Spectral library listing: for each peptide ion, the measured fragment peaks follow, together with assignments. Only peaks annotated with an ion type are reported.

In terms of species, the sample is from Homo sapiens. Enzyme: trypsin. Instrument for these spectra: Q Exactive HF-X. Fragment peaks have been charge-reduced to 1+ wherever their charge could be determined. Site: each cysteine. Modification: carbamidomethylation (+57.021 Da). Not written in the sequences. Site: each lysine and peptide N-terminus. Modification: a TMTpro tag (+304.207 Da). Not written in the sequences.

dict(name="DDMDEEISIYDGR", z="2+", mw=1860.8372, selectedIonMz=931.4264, mz=[112.09,136.08,158.09,175.12,201.12,215.11,232.14,245.08,259.09,305.21,330.14,347.17,420.24,493.20,510.23,535.27,623.32,666.31,710.35,781.34,823.43,910.38,952.47,1039.42,1063.51,1081.52,1152.51,1196.54,1221.53,1239.54,1327.58,1442.61,1630.70,1861.85], intensity=[5,8,7,18,5,8,100,3,3,16,3,3,9,4,6,14,2,4,8,15,12,10,10,24,5,34,7,5,9,5,25,21,4,40], ion=["immonium R-NH3","immonium Y","y1-NH3","y1","int. IS","y2-NH3","y2","int. DE","int. EE","intact tag","y3-NH3","y3","b1","y4-NH3","y4","b2","y5","b3","y6","b4","y7","b5","y8","b6","y9-H2O","y9","b7","y10","b8-H2O","b8","y11","y12","b11","parent"])
Estimated probability: 99%

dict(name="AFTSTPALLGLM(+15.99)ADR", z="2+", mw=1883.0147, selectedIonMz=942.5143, mz=[112.09,120.08,157.11,158.09,175.12,305.21,348.26,376.25,443.74,495.33,523.32,614.33,624.37,711.40,794.44,812.45,980.54,1008.58,1093.62,1196.67,1297.71], intensity=[10,18,7,14,100,37,32,64,13,8,23,14,19,18,15,27,20,36,16,16,18], ion=["immonium R-NH3","immonium F","y1-H2O","y1-NH3","y1","intact tag","a1","b1","y8-H2O²⁺","a2","b2","y6-CH4SO","b3","b4","b5-H2O","b5","b7","y10-CH4SO","b8","y12-CH4SO","y13-CH4SO"])
Estimated probability: 99%

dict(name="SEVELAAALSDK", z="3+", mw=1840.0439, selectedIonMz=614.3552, mz=[115.09,143.08,157.13,173.13,185.13,201.12,214.12,229.12,243.13,305.21,392.25,451.32,521.29,566.35,620.36,653.38,721.41,731.39,749.40,766.46,834.49,837.50,844.47,862.49,908.54,933.52,1004.56,1075.60], intensity=[2,3,4,1,4,1,2,1,1,6,1,17,10,14,17,27,2,2,100,8,1,3,1,40,1,21,5,2], ion=["int. AA-CO","int. AA","int. LA-CO","int. LS-CO","int. LA","int. LS","int. AAA","int. EV","int. EL","intact tag","b1","y1","b2","y2","b3","y3","a4","b4-H2O","b4","y4","a5","y5","b5-H2O","b5","y6","b6","b7","b8"])
Estimated probability: 99%

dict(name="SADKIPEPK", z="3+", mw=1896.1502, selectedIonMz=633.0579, mz=[305.21,392.25,451.32,463.28,548.38,578.31,659.41,774.47,887.55,1010.61,1123.70,1319.86,1349.79], intensity=[33,15,16,5,100,31,5,79,4,43,34,6,16], ion=["intact tag","b1","y1","b2","y2","b3","y3-H2O","y4","y5","b4","b5","y6","b7"])
Estimated probability: 99%

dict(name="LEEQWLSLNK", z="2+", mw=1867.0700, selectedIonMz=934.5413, mz=[159.09,305.21,390.30,418.30,451.32,519.35,547.34,565.36,648.39,676.39,678.45,765.48,776.45,804.44,878.57,962.53,990.52,1064.64,1075.61,1103.61,1172.63,1175.67,1190.64,1192.70,1285.71,1303.72,1417.76,1450.78,1868.08], intensity=[13,78,32,63,79,7,54,59,7,56,32,75,22,100,43,41,69,26,11,61,25,6,27,6,17,9,16,9,63], ion=["immonium W","intact tag","a1","b1","y1","a2","b2","y2","a3","b3","y3","y4","a4","b4","y5","a5","b5","y6","a6","b6","b7-H2O","y7-NH3","b7","y7","b8-H2O","b8","b9","y9","parent"])
Estimated probability: 99%